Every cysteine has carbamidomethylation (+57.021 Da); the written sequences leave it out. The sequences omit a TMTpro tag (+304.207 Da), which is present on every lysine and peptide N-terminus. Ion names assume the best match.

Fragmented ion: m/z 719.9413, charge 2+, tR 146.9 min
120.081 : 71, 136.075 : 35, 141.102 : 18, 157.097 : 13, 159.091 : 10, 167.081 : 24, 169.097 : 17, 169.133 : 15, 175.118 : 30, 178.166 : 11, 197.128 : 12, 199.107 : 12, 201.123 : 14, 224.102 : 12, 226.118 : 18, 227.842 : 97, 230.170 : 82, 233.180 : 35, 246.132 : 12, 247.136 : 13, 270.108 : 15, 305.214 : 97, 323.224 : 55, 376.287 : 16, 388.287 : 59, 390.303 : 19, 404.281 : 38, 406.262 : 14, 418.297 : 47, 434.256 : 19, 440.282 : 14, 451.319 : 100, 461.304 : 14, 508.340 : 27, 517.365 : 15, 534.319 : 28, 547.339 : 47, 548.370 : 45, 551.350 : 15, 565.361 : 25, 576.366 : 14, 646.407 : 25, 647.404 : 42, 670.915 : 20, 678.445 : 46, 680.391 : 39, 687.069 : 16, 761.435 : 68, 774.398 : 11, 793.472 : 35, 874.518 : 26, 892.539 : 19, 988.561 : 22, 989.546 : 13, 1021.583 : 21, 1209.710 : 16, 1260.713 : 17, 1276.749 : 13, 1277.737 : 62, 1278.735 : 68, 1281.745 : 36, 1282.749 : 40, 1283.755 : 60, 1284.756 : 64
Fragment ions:
m/z 451.32: y1
m/z 565.36: y2
m/z 678.45: y3
m/z 793.47: y4
m/z 892.54: y5
m/z 1021.58: y6
m/z 418.30: b1
m/z 547.34: b2
m/z 646.41: b3
m/z 761.44: b4
m/z 874.52: b5
m/z 988.56: b6
m/z 390.30: a1
m/z 305.21: cleaved tag
Top hit: LEVDLNK (0.99)
Mods: only the fixed ones | Formula: C52[13C]14H113N11[15N]4O19 | Explained intensity: 29% | Bonds covered: 6 of 6 | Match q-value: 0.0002 | Organism: Homo sapiens | Residues the ladder does not order: none

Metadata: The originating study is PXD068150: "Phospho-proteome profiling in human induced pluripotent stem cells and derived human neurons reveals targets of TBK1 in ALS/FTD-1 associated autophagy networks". Material from Homo sapiens was analysed. The sample: method: TMTpro 18-plex, Orbitrap HCD MS2. Digested with trypsin. Fragmentation by HCD.